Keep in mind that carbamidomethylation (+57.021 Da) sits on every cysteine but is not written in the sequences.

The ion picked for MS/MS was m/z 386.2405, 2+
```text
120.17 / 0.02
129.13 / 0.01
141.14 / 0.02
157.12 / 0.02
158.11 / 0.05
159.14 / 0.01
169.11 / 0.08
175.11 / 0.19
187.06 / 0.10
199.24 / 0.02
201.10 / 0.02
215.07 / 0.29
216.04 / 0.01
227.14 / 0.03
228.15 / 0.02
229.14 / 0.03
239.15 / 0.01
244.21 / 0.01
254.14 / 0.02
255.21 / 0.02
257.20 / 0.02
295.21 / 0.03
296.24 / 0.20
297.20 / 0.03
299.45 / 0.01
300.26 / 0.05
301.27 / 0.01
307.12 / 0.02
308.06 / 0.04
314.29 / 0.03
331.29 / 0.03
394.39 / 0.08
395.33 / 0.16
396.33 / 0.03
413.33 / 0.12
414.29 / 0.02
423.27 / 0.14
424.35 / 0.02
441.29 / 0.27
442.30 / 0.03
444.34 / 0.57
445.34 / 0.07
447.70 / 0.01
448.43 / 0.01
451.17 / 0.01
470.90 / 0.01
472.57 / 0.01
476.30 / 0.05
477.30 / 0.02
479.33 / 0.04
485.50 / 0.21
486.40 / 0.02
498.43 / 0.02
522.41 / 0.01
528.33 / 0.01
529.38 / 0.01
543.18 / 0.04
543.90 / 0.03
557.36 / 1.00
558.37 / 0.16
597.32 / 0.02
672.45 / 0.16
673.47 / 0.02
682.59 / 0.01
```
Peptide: VDLLGVR
Certainty: almost certain, 99%
Molecular formula: C34H62N10O10
Precursor error: +1.8 ppm
Intensity explained: 66%
Species: Bdellovibrio bacteriovorus
Precursor neutral mass: 770.466 Da
Residues whose order the peaks leave open: none
Annotation: {"y1": 175.11, "y3": 331.29, "y4": 444.34, "y5": 557.36, "y6": 672.45, "b2": 215.07, "b4": 441.29, "b5": 498.43, "y1-NH3": 158.11, "y3-NH3": 314.29, "b4-H2O": 423.27, "a2": 187.06, "a3": 300.26, "b4-H2O+i": 424.35, "b4+i": 442.30, "y4+i": 445.34, "y5+i": 558.37, "y6+i": 673.47}

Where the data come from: Experimental condition: organism: Bdellovibrio bacteriovorus; material: cells; extract: sucrose gradient top fraction (soluble cytosolic proteins); method: LTQ Orbitrap Velos, CID, 120 min stepped gradient. Protein digestion was performed with trypsin. Fragmentation method: CID. Expect fragment mass errors of up to 0.5 m/z.